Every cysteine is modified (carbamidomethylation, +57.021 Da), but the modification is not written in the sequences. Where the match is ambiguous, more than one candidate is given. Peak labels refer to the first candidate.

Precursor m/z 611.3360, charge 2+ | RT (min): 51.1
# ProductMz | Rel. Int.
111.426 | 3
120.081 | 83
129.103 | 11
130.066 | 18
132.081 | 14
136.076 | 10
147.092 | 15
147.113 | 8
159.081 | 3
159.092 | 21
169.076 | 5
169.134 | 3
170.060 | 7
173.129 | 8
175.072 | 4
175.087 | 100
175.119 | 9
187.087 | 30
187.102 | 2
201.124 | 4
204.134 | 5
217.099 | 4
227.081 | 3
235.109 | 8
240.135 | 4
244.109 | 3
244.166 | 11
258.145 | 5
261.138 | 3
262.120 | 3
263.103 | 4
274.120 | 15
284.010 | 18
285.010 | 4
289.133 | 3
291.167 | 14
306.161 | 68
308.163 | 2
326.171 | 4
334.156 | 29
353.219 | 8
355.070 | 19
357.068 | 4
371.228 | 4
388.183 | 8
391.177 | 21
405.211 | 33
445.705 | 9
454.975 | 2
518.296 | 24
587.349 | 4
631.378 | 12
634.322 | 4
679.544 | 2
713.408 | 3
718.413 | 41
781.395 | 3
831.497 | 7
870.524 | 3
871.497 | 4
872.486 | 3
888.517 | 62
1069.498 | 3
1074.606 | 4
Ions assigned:
y1: 147.113
y2: 204.134
y3: 291.167
y4: 405.211
y5: 518.296
y6: 631.378
y7: 718.413
y8: 831.497
y9: 888.517
y10: 1074.606
b2: 334.156
b3: 391.177
y1-H2O: 129.103
y4-NH3: 388.183
y9-NH3: 871.497
a2: 306.161
LS-CO internal: 173.129
LS internal: 201.124
GLS-H2O internal: 240.135
WG internal: 244.109
GLS internal: 258.145
GLSL internal: 371.228
imm F: 120.081
imm W: 159.092
Candidate sequences:
1) FWGLSLINSGK: high
Elemental formula: C58H88N14O15
Precursor mass error: +1.7 ppm
Intensity explained: 56%
Bonds covered: 10 of 10
Protein: Zinc finger and SCAN domain-containing protein 20 (ZSCAN20, P17040)
Location: 274-284
Protein's organism: Homo sapiens
Precursor neutral mass: 1220.657 Da
Order not fixed by the main ion series: none

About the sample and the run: Sampled organism(s): Homo sapiens. The peptide ions were fragmented by HCD.